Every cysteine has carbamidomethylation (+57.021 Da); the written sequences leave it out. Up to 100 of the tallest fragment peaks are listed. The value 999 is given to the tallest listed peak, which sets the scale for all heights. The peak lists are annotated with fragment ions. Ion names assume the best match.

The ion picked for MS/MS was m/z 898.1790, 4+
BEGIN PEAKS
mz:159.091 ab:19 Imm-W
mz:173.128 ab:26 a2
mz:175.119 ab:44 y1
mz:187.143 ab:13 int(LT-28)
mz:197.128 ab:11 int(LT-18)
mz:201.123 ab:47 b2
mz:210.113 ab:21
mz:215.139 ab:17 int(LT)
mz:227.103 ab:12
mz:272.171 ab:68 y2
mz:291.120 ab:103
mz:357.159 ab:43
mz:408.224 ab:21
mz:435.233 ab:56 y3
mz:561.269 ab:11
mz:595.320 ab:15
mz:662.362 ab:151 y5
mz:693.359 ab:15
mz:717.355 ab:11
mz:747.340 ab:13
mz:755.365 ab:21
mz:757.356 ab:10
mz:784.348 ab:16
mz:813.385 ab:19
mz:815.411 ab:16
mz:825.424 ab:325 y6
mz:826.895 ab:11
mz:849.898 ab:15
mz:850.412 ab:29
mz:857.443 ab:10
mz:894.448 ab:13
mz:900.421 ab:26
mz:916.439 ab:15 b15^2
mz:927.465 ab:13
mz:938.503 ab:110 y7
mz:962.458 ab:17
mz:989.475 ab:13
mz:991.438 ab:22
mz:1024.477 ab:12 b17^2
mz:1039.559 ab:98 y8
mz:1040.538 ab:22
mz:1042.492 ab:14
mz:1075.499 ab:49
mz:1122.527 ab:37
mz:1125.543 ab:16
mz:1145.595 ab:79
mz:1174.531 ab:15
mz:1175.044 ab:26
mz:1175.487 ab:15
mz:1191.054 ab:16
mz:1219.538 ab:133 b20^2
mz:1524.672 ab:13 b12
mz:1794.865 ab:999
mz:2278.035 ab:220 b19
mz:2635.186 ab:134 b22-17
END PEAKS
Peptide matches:
- SLDDVEYKPWQYHAVTDTECLTLYNIYPR (probable)
Modified residues: only the fixed ones; Calculated mass: 3588.6871 Da; Error: -0.1 ppm; Backbone bonds with an ion: 13 of 28; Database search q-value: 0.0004; Protein match: Laminin subunit alpha-2 (LAMA2, P24043); Order not fixed by the main ion series: S1-L2, D3-Y12, H13-V15, T16-D17, T18-E19, N25-I26

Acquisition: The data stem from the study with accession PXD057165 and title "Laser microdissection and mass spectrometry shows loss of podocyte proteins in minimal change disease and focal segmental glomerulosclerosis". Sample origin: Homo sapiens. Sample conditions: material: kidney glomeruli (laser-microdissected, FFPE biopsy); clinical group: membranous nephropathy. The protease used was trypsin. MS instrument: Q Exactive.